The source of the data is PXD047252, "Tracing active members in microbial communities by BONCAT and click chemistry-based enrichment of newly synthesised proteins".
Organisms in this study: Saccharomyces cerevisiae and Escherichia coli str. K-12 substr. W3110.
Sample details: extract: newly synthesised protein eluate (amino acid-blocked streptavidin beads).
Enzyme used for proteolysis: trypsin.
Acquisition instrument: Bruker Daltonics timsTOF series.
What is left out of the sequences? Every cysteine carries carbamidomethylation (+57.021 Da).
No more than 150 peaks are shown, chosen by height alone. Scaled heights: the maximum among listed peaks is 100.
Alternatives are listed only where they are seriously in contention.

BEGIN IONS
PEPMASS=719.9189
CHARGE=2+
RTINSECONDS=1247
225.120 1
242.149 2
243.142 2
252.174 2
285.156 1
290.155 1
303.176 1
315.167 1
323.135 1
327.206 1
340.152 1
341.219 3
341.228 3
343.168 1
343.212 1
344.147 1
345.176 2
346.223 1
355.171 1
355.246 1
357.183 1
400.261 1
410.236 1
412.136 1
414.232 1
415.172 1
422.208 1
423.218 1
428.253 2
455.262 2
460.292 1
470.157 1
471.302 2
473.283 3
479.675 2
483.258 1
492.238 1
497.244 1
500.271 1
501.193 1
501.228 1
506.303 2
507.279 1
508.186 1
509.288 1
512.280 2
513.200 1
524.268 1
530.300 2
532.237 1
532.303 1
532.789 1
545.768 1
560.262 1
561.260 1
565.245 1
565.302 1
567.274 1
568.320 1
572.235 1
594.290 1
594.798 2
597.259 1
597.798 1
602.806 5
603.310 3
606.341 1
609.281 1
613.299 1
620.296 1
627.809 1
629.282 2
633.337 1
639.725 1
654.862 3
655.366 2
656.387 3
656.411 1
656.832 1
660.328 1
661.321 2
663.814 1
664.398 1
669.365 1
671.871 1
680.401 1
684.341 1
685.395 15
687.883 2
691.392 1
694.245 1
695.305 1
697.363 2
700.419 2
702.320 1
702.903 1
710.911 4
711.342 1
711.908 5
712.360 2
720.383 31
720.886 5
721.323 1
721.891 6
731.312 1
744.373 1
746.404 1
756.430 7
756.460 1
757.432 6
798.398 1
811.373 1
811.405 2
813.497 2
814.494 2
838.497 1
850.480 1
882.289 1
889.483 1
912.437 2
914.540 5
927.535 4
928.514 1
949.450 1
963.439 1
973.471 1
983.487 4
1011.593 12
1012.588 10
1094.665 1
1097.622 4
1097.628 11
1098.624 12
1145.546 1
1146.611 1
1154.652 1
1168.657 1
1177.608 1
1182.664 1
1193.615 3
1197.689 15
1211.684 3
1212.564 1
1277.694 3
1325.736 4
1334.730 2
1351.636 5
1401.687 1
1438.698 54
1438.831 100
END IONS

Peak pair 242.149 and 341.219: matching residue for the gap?
The step is 99.070; valine (V) has residue mass 99.068 and matches it.

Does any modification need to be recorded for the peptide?
No reportable modification.

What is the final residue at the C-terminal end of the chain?
Arginine (R).

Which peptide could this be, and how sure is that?
1) IQVSPTKPLATQR (secure, 99%)

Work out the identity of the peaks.
225.12 [b2-NH3], 242.15 [b2], 303.18 [y2], 315.17 [int(QVS)], 341.22 [b3], 410.24 [b4-H2O], 414.23 [int(SPTK)], 428.25 [b4], 506.30 [y9(2+)], 654.86 [y12-NH3(2+)], 655.37 [y12-NH3(2+)+i], 685.40 [y6], 710.91 [parent-H2O(2+)], 813.50 [y7], 914.54 [y8], 1011.59 [y9], 1012.59 [y9+i], 1098.62 [y10], 1197.69 [y11], 1325.74 [y12], 1438.83 [parent]

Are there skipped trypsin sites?
Missed sites: 0.

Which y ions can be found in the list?
y2, y6, y7, y8, y9, y10, y11 and y12.

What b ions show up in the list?
b2, b3 and b4.

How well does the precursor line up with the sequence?
The calculated m/z equals 719.9225; accordingly, the error equals -4.9 ppm.